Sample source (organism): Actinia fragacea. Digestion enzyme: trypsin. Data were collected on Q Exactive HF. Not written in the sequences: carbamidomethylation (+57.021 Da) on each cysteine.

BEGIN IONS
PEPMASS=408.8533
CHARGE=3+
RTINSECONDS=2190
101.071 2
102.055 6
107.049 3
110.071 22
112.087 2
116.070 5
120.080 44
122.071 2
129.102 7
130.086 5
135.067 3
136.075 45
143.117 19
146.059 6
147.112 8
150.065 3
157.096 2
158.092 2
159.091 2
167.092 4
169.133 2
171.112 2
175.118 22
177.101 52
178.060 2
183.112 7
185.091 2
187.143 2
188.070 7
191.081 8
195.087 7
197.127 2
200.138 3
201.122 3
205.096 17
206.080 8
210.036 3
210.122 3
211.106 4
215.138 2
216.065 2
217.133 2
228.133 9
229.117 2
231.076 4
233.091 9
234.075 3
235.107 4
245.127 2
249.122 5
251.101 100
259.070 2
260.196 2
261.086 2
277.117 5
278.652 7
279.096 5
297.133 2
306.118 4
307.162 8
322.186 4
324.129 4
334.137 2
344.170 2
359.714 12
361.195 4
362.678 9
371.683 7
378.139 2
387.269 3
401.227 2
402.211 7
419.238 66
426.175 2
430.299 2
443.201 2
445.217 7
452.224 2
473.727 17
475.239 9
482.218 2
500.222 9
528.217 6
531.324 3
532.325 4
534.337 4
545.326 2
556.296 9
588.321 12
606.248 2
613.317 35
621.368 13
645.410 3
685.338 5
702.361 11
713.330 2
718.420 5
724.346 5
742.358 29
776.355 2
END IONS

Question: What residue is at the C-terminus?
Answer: Arginine, symbol R.

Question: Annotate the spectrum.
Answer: 175.12 y1 +R, 322.19 y2 +F, 419.24 y3 +P, 210.12 y3^2, 556.30 y4 +H, 278.65 y4^2, 613.32 y5 +G, 307.16 y5^2, 742.36 y6 +E, 371.68 y6^2, 445.22 y7^2 +F, 473.73 y8^2 +G, 279.10 b2 +DY, 158.09 y1-NH3, 401.23 y3-H2O, 402.21 y3-NH3, 724.35 y6-H2O, 362.68 y6-H2O^2, 261.09 b2-H2O, 251.10 a2, 167.09 int(GH-CO), 177.10 int(GF-CO), 195.09 int(GH), 205.10 int(GF), 217.13 int(PF-CO), 245.13 int(PF), 249.12 int(FE-CO), 277.12 int(FE), 306.12 int(EGH-H2O), 324.13 int(EGH), 334.14 int(GFE), 102.06 E immonium, 110.07 H immonium, 112.09 R-NH3 immonium, 120.08 F immonium, 136.08 Y immonium

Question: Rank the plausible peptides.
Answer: {"DYGFEGHPFR": 0.99}

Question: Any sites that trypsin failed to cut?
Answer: Zero.

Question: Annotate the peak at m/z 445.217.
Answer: Assignment for m/z 445.217: y7^2, i.e. the last 7 residues (FEGHPFR), charge 2+.